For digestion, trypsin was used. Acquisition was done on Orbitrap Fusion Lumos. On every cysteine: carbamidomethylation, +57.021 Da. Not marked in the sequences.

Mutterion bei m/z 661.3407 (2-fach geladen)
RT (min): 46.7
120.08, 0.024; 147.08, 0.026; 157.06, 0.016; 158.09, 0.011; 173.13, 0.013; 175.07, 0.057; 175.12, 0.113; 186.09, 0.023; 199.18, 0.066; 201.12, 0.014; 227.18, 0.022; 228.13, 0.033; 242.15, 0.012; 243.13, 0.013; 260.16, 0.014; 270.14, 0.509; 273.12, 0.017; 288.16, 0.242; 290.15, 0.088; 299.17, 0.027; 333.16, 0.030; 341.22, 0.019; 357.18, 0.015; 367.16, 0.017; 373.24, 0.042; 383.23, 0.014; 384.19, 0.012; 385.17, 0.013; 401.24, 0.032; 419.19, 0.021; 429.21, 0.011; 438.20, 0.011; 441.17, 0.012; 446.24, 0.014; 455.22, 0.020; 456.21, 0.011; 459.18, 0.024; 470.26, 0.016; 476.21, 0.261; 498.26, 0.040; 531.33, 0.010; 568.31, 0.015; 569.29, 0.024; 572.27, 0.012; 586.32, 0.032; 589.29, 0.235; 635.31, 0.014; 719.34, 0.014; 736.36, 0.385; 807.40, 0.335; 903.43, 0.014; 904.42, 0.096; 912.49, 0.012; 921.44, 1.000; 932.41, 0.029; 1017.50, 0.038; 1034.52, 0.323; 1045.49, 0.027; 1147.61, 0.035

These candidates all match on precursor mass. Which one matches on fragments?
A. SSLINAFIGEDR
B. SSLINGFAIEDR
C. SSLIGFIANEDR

The peptide is SSLINAFIGEDR (A). Matched b and y ions stand at 14 for A, 10 for B and 9 for C.

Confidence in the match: 0.99
Peak labels: 120.08 immonium F; 147.08 a2; 157.06 b2-H2O; 158.09 y1-NH3; 173.13 internal SL-CO; 175.07 b2; 175.12 y1; 186.09 internal NA; 199.18 internal LI-CO; 201.12 internal SL; 227.18 internal LI; 228.13 internal IN; 260.16 a3; 270.14 b3-H2O; 273.12 y2-NH3; 288.16 b3; 290.15 y2; 299.17 internal INA; 333.16 internal NAF; 341.22 internal LIN; 373.24 a4; 383.23 b4-H2O; 401.24 b4; 419.19 y3; 446.24 internal INAF; 459.18 y4-NH3; 476.21 y4; 498.26 b5-NH3; 568.31 b6-H2O; 569.29 b6-NH3; 572.27 y5-NH3; 586.32 b6; 589.29 y5; 719.34 y6-NH3; 736.36 y6; 807.40 y7; 903.43 y8-H2O; 904.42 y8-NH3; 921.44 y8; 1017.50 y9-NH3; 1034.52 y9; 1147.61 y10